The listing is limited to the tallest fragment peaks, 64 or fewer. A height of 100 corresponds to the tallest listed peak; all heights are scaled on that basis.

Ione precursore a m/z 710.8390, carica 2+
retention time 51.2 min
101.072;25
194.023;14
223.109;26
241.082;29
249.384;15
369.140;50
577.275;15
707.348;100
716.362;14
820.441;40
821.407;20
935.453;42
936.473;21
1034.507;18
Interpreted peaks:
101.072 imm Q
241.082 b2-H2O
369.140 b3-H2O
707.348 y6
820.441 y7
935.453 y8
1034.507 y9
Possible peptides:
  EEQVDLPSYANR | 90%
Formula: C60H93N17O23 | Calculated mass: 1419.6630 Da | Matched intensity: 71% | Bonds covered: 4 of 11 | Protein's organism: Streptococcus pneumoniae | Neutral mass: 1419.663 Da

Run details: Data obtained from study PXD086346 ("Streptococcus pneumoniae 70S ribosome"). The analysed material came from Streptococcus pneumoniae TIGR4. The sample: strain: TIGR4; material: purified 70S ribosome; extract: in-gel trypsin digest, three gel slices. Proteins were cut into peptides with trypsin. Acquisition instrument: Q Exactive HF.